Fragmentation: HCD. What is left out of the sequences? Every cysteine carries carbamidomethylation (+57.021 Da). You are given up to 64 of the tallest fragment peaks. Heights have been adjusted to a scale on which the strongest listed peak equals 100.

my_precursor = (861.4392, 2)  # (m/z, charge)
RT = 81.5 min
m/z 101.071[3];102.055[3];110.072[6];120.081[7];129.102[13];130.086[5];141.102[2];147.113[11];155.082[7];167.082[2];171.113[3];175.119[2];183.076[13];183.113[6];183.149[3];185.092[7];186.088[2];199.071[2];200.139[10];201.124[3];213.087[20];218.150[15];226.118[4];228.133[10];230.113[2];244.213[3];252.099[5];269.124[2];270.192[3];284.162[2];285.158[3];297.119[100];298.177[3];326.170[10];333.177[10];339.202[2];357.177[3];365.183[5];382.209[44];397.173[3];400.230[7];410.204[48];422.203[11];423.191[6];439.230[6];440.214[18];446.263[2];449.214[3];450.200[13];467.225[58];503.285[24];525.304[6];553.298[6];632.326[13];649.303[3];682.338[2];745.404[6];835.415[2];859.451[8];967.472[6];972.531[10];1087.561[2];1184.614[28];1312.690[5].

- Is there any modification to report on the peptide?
  Affirmative: cyclisation to pyroglutamate on the N-terminus.

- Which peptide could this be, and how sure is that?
  [Gln->pyro-Glu]-QANLGAPDINIEGLDAK, 99%

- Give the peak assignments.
  101.07 immonium Q
102.06 immonium E
129.10 y1-H2O
130.09 y1-NH3
147.11 y1
155.08 a2
171.11 internal LG
183.08 b2
185.09 internal PD-CO
186.09 internal AN
200.14 y2-H2O
201.12 y2-NH3
213.09 internal PD
218.15 y2
226.12 internal GAP
228.13 internal NL
269.12 a3
285.16 internal NLG
297.12 b3
326.17 internal PDI
333.18 y3
339.20 internal LGAP
357.18 internal NIE
382.21 a4
410.20 b4
439.23 a5
440.21 internal PDIN
446.26 y4
449.21 b5-H2O
450.20 b5-NH3
467.23 b5
503.29 y5
553.30 internal PDINI
632.33 y6
682.34 internal PDINIE
745.40 y7
859.45 y8
972.53 y9
1087.56 y10
1184.61 y11

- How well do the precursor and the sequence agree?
  The calculated m/z is 861.4389, so the error is +0.4 ppm.